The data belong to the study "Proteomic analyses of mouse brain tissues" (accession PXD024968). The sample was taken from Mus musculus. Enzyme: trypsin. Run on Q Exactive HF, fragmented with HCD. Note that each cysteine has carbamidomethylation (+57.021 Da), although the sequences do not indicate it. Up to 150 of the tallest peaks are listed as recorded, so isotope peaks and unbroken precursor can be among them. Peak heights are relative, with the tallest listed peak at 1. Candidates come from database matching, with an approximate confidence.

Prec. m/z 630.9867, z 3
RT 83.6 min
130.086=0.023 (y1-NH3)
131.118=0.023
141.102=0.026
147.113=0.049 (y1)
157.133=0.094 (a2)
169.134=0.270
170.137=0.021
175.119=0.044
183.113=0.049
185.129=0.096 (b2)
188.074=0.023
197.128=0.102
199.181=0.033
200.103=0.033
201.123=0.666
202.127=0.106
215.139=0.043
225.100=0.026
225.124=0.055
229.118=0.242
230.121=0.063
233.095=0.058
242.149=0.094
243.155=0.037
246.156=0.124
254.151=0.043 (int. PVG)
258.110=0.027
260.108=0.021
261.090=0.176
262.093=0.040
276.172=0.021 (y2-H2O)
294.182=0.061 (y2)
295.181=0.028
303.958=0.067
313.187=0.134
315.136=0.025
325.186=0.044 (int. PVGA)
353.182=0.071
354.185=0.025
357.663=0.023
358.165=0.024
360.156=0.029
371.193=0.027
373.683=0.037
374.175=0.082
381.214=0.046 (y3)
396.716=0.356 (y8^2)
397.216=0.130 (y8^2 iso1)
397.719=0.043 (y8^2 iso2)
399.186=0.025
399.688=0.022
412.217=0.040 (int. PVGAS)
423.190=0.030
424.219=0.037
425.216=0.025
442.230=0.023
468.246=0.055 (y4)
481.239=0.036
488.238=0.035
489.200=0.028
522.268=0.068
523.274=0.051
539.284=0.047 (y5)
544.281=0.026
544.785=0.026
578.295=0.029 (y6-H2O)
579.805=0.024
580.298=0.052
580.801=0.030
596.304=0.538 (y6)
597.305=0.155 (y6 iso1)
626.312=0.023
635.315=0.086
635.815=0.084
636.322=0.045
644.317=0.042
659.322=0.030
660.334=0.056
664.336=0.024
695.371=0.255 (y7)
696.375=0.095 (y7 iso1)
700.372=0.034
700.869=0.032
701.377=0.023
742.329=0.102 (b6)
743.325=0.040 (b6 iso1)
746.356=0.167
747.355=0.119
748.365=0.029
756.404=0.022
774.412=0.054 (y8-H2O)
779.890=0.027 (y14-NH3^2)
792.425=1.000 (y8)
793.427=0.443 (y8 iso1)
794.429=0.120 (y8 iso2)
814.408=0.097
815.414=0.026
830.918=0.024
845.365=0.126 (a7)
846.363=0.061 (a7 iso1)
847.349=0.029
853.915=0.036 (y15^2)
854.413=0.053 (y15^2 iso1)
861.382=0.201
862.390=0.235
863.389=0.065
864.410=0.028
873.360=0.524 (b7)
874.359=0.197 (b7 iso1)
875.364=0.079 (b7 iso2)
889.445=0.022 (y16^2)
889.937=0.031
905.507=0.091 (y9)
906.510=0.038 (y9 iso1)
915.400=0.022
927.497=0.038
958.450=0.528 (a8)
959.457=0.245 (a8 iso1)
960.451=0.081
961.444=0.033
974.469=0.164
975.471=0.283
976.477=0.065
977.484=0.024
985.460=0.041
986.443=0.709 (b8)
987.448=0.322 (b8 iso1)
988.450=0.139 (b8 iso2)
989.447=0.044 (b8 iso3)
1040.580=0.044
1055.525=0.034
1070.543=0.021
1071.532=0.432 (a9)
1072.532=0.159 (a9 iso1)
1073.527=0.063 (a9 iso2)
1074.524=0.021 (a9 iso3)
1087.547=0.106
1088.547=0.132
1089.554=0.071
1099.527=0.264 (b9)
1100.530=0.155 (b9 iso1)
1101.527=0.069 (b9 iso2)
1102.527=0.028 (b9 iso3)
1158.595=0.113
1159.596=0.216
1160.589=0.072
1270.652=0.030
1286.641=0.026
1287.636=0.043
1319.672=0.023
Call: LAMQEFMILPVGASSFK + a sodium ion in place of a proton (+21.982 Da) (site open)
Assignment confidence: very likely
Source protein: Beta-enolase (Eno3, P21550) | Residues: 163-179 | Organism: Mus musculus | Observed mass: 1889.938 Da